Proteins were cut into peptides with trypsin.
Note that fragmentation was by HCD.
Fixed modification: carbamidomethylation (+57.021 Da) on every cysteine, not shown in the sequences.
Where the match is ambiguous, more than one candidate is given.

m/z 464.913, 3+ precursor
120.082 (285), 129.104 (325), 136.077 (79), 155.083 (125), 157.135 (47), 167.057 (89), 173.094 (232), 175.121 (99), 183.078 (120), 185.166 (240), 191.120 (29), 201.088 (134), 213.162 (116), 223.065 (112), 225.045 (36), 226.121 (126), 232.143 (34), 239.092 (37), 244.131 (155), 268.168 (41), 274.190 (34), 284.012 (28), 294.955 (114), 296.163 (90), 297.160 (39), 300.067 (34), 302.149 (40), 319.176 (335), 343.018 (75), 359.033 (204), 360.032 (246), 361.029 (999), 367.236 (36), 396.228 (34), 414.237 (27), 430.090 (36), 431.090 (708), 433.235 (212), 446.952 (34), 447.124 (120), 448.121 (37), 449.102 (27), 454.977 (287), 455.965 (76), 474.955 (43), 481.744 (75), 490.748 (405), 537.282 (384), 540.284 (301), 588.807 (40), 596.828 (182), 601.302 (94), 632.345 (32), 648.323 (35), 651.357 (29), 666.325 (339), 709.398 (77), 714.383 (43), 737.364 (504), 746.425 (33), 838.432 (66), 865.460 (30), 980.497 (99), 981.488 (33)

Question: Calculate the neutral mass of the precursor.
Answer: Computed: 1391.717 Da. Method: (m/z − 1.00728) × 3.

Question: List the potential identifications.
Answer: EALVDKAEAFSGR
Confidence: very high
Other possibilities: n/a

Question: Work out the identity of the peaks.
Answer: Imm-F (120.082) | a2 (173.094) | y1 (175.121) | b2-18 (183.078) | internal LV-28 (185.166) | b2 (201.088) | internal LV (213.162) | y2 (232.143) | internal DK (244.131) | b3-18 (296.163) | y3-17 (302.149) | y3 (319.176) | internal VDKA (414.237) | y8^2+ (433.235) | y9-18^2+ (481.744) | y9^2+ (490.748) | y5 (537.282) | y10^2+ (540.284) | y11^2+ (596.828) | b12-17^2+ (601.302) | y12^2+ (632.345) | y6-18 (648.323) | y6 (666.325) | b7-18 (709.398) | y7 (737.364) | b8-18 (838.432) | y8 (865.460) | y9 (980.497)

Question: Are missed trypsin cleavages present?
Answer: Uncut after K6; total 1.

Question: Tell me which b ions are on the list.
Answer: b2.